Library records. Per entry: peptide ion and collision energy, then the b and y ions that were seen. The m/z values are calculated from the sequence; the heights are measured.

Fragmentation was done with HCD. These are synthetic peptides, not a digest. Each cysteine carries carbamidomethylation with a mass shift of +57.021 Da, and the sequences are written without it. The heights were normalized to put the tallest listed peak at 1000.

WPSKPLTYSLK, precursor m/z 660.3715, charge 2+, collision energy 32
147.113|220 = y1, 260.197|100 = y2, 284.139|60 = b2, 347.229|90 = y3, 371.171|80 = b3,
411.242|50 = y7^2, 475.289|20 = y8^2, 499.266|50 = b4, 510.292|70 = y4, 518.805|20 = y9^2,
567.332|480 = y10^2, 611.340|90 = y5, 724.424|40 = y6, 810.451|20 = b7, 821.477|1000 = y7,
949.572|110 = y8, 1036.604|320 = y9, 1060.546|20 = b9, 1133.656|230 = y10, 1173.630|30 = b10

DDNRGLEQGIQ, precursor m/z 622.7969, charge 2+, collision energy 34
147.076|1000 = y1, 231.061|10 = b2, 260.160|100 = y2, 317.182|30 = y3, 400.680|30 = b7^2,
445.241|30 = y4, 464.710|20 = b8^2, 493.220|100 = b9^2, 501.205|60 = b4, 558.227|30 = b5,
671.311|120 = b6, 800.353|250 = b7, 928.412|150 = b8, 985.433|630 = b9, 1098.517|240 = b10

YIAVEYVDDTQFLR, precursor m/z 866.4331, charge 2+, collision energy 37
175.119|260 = y1, 277.155|1000 = b2, 288.203|70 = y2, 348.192|540 = b3, 435.271|70 = y3,
447.260|30 = b4, 563.330|60 = y4, 664.378|650 = y5, 779.405|350 = y6, 894.432|270 = y7,
993.500|240 = y8, 1156.563|340 = y9, 1285.606|310 = y10, 1384.674|120 = y11, 1455.711|220 = y12

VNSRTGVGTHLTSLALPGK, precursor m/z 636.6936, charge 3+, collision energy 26
147.113|90 = y1, 204.134|60 = y2, 301.187|980 = y3, 414.271|80 = y4, 485.308|40 = y5,
505.262|530 = b10^2, 518.811|140 = y10^2, 561.804|410 = b11^2, 598.392|20 = y6, 612.328|220 = b12^2,
615.321|20 = b6, 655.844|110 = b13^2, 685.424|110 = y7, 712.386|200 = b14^2, 747.905|1000 = b15^2,
786.472|400 = y8, 804.465|670 = y16^2, 872.458|150 = b9, 881.484|20 = b18^2, 899.556|180 = y9,
1009.517|20 = b10

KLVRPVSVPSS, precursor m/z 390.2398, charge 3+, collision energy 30
106.050|520 = y1, 193.082|80 = y2, 242.186|20 = b2, 290.135|60 = y3, 347.242|50 = b6^2,
390.758|270 = b7^2, 440.292|1000 = b8^2, 488.819|110 = b9^2, 497.356|30 = b4, 532.335|40 = b10^2,
594.409|20 = b5, 693.477|30 = b6, 780.509|230 = b7, 879.577|360 = b8

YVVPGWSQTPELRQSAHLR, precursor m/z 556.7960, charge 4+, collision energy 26
175.119|10 = y1, 263.139|310 = b2, 362.207|90 = b3, 402.895|40 = y10^3, 490.791|50 = y8^2,
508.274|10 = y13^3, 570.301|20 = y14^3, 589.308|10 = y15^3, 603.839|300 = y10^2, 621.659|1000 = y16^3,
654.363|110 = y11^2, 654.682|300 = y17^3, 702.361|20 = b6, 718.392|90 = y12^2, 761.908|120 = y13^2,
854.948|30 = y14^2, 883.458|50 = y15^2, 931.985|10 = y16^2

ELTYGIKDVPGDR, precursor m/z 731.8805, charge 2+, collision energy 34
175.119|590 = y1, 243.134|370 = b2, 290.146|30 = y2, 344.182|220 = b3, 347.167|40 = y3,
393.709|100 = y7^2, 444.220|750 = y4, 450.251|40 = y8^2, 478.762|140 = y9^2, 543.289|1000 = y5,
560.293|320 = y10^2, 564.266|90 = b5, 610.817|400 = y11^2, 658.315|530 = y6, 667.359|110 = y12^2,
677.350|50 = b6, 786.410|660 = y7, 899.495|200 = y8, 920.472|100 = b8, 956.516|710 = y9,
1019.541|50 = b9, 1119.579|280 = y10, 1220.627|200 = y11

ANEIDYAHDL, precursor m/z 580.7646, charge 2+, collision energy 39
132.102|20 = y1, 186.087|820 = b2, 247.129|50 = y2, 315.130|350 = b3, 384.188|1000 = y3,
455.225|250 = y4, 618.288|130 = y5, 733.315|220 = y6, 846.399|70 = y7, 975.442|30 = y8

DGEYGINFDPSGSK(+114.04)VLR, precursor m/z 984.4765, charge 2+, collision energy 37
173.056|40 = b2, 175.119|70 = y1, 288.203|30 = y2, 302.098|100 = b3, 387.271|20 = y3,
479.277|20 = y8^2, 522.183|60 = b5, 629.409|20 = y4, 716.441|20 = y5, 773.463|30 = y6,
860.495|30 = y7, 957.548|1000 = y8, 1072.575|100 = y9, 1219.643|60 = y10, 1333.686|120 = y11,
1446.770|10 = y12, 1503.791|30 = y13

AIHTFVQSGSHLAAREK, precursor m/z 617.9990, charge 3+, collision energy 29
147.113|105 = y1, 185.128|53 = b2, 322.187|456 = b3, 412.741|123 = y7^2, 423.235|123 = b4,
432.257|18 = y3, 456.257|18 = y8^2, 484.767|35 = y9^2, 503.294|70 = y4, 528.283|88 = y10^2,
570.303|53 = b5, 574.331|368 = y5, 583.291|175 = b11^2, 592.313|105 = y11^2, 639.833|53 = b12^2,
641.847|263 = y12^2, 669.372|35 = b6, 687.415|263 = y6, 715.381|527 = y13^2, 765.905|1000 = y14^2,
797.430|35 = b7, 824.474|53 = y7, 834.434|404 = y15^2, 911.506|35 = y8, 968.527|35 = y9,
1028.516|35 = b10, 1055.559|88 = y10, 1183.618|53 = y11

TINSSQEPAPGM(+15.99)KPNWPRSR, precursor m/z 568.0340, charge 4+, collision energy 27
215.139|266 = b2, 329.182|64 = b3, 416.214|21 = b4, 447.900|277 = y11^3, 456.744|21 = y7^2,
503.930|234 = y13^3, 520.791|21 = y8^2, 589.630|43 = y15^3, 618.641|149 = y16^3, 622.819|32 = y10^2,
631.305|21 = b6, 647.651|234 = y17^3, 671.346|404 = y11^2, 685.666|681 = y18^3, 706.864|43 = y12^2,
755.391|1000 = y13^2, 760.347|64 = b7, 819.912|181 = y14^2, 883.941|74 = y15^2, 927.457|74 = y16^2

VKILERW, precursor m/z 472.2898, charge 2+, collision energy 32
205.097|40 = y1, 228.171|120 = b2, 341.255|60 = b3, 361.198|50 = y2, 422.756|190 = y6^2,
490.241|80 = y3, 603.325|430 = y4, 716.409|1000 = y5, 844.504|90 = y6

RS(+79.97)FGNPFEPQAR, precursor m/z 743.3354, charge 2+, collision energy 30
175.119|290 = y1, 246.156|50 = y2, 324.107|250 = b2, 471.267|1000 = y4, 528.197|40 = b4,
600.310|100 = y5, 642.240|440 = b5, 844.431|760 = y7, 886.361|90 = b7, 958.474|100 = y8,
1015.403|380 = b8, 1162.564|300 = y10, 1311.552|90 = b11, 1329.562|60 = y11